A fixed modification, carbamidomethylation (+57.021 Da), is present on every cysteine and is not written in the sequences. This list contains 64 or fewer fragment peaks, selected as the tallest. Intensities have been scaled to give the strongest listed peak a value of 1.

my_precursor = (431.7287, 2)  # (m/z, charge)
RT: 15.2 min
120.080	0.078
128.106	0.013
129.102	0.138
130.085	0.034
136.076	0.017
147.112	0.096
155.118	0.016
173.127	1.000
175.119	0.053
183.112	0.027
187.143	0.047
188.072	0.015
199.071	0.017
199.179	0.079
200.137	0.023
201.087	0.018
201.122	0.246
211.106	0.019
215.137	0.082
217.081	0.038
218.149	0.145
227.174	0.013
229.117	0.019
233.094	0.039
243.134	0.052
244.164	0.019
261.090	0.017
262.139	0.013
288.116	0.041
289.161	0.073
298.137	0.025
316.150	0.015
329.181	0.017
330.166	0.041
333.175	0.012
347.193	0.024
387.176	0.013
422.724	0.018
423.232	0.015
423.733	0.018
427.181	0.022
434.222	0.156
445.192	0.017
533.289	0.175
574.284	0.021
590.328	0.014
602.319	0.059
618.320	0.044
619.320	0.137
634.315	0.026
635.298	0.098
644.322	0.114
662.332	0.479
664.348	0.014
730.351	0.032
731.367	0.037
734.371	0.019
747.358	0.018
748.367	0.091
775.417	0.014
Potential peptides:
#1 SLEVSEAK (prob. 99%)
PTMs: none | Calculated monoisotopic mass: 861.4444 Da | Precursor mass error: -1.8 ppm | Intensity explained: 72% | Backbone bonds with an ion: 7 of 7 | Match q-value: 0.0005 | Source protein: HoloCentric chromosome binding Protein (hcp-2, Q22257) | Species: Caenorhabditis elegans
What each peak is: y1-H2O = 129.10, y1-NH3 = 130.09, y1 = 147.11, a2 = 173.13, b2-H2O = 183.11, int(SE-H2O) = 199.07, y2-H2O = 200.14, int(EA) = 201.09, b2 = 201.12, int(EV-H2O) = 211.11, int(LE-CO) = 215.14, int(SE) = 217.08, y2 = 218.15, int(EV) = 229.12, int(LE) = 243.13, int(SEA) = 288.12, int(EVS-H2O) = 298.14, int(EVS) = 316.15, y3-H2O = 329.18, b3 = 330.17, y3 = 347.19, parent-H2O²⁺ = 422.72, y4 = 434.22, int(EVSE) = 445.19, y5 = 533.29, y6-H2O = 644.32, y6 = 662.33, y7 = 775.42

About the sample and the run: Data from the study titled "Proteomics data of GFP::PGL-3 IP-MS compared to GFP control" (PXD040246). The sample was taken from Caenorhabditis elegans. Conditions of this sample: material: embryos; treatment: heat stress (26 °C); extract: GFP-Trap immunoprecipitation. The protein sample was treated with trypsin for digestion. Measured on Orbitrap Exploris 480 (HCD).